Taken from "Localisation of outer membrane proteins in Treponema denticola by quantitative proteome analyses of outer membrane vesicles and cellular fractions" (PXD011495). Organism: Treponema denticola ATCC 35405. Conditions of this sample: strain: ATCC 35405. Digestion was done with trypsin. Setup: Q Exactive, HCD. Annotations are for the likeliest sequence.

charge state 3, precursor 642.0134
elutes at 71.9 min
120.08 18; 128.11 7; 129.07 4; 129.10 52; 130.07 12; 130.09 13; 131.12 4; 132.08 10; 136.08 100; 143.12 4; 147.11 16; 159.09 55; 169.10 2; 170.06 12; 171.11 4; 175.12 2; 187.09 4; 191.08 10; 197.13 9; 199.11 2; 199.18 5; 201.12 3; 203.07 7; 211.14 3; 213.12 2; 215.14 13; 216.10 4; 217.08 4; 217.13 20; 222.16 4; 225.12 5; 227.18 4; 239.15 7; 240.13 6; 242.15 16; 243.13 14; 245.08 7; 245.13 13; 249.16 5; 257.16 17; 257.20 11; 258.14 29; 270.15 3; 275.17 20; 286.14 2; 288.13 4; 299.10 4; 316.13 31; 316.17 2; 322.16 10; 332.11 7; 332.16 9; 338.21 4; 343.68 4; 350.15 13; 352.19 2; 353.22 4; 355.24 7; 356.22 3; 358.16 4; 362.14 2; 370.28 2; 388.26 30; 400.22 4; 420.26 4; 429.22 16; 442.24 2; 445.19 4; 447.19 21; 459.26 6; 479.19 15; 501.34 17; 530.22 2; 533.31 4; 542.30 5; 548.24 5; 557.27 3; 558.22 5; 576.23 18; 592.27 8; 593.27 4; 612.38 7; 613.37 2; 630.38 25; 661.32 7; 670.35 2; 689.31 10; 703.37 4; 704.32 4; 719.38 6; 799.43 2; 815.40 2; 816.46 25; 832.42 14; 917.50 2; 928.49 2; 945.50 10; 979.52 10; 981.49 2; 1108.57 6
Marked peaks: 147.11 (y1) | 275.17 (y2) | 388.26 (y3) | 501.34 (y4) | 630.38 (y5) | 816.46 (y6) | 979.52 (y7) | 257.20 (b2) | 129.10 (b2++) | 703.37 (b6) | 352.19 (b6++) | 832.42 (b7) | 945.50 (b8) | 1108.57 (b9) | 130.09 (y1-NH3) | 257.16 (y2-H2O) | 258.14 (y2-NH3) | 612.38 (y5-H2O) | 799.43 (y6-NH3) | 400.22 (y6-NH3++) | 343.68 (b6-NH3++) | 815.40 (b7-NH3) | 199.18 (int(IL-CO)) | 203.07 (int(SD)) | 215.14 (int(EL-CO)) | 217.08 (int(DE-CO)) | 217.13 (int(PF-CO)) | 225.12 (int(EL-H2O)) | 227.18 (int(IL)) | 242.15 (int(LQ)) | 243.13 (int(EL)) | 245.08 (int(DE)) | 245.13 (int(PF)) | 288.13 (int(WE-CO)) | 316.13 (int(WE)) | 322.16 (int(YW-CO)) | 332.11 (int(SDE)) | 332.16 (int(PFS)) | 338.21 (int(EIL-H2O)) | 350.15 (int(YW)) | 355.24 (int(ILQ)) | 356.22 (int(EIL)) | 358.16 (int(DEL)) | 445.19 (int(SDEL)) | 447.19 (int(PFSD)) | 479.19 (int(YWE)) | 542.30 (int(WEIL)) | 576.23 (int(PFSDE)) | 592.27 (int(ELYW)) | 689.31 (int(PFSDEL)) | 120.08 (immonium F) | 136.08 (immonium Y) | 159.09 (immonium W)
Rank 1: KKPFSDELYWEILQK
How sure: secure, 99%
Other candidates: nothing close
Mods: none; Theoretical neutral mass: 1923.0142 Da; Mass error: +2.2 ppm; Matched intensity: 78%; Bonds covered: 10 of 14; Measured neutral mass: 1923.018 Da